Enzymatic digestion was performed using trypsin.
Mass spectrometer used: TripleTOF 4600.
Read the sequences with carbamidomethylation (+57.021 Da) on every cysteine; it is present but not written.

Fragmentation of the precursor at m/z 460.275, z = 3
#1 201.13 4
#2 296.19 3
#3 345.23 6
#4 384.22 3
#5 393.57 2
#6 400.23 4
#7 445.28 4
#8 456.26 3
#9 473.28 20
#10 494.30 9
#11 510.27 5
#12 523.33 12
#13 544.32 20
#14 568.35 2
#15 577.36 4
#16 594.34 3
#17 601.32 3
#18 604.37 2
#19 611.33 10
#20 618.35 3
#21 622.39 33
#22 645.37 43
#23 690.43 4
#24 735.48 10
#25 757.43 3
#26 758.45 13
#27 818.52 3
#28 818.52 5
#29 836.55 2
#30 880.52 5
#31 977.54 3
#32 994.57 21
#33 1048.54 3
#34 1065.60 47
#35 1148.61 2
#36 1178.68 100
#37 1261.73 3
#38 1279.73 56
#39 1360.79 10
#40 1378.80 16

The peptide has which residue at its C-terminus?
Arginine (R)

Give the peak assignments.
y11 at 1178.68 | y12 at 1279.73 | y10 at 1065.60 | y9 at 994.57 | p at 1378.80 | y6 at 611.33 | y8 at 880.52 | b2 at 201.13 | y4 at 400.23 | y12-H2O at 1261.73 | y9-NH3 at 977.54 | y7++ at 384.22 | b12-NH3++ at 594.34 | y11+++ at 393.57

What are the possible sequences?
- VTLANLRPNPGAR (90%)
Apparently also in the isolation window: KPPTVVITAQAVR (3+, m/z 460.61): y3 at 345.23 | b5 at 523.33 | y5 at 544.32 | b6 at 622.39 | y6 at 645.37 | b7 at 735.48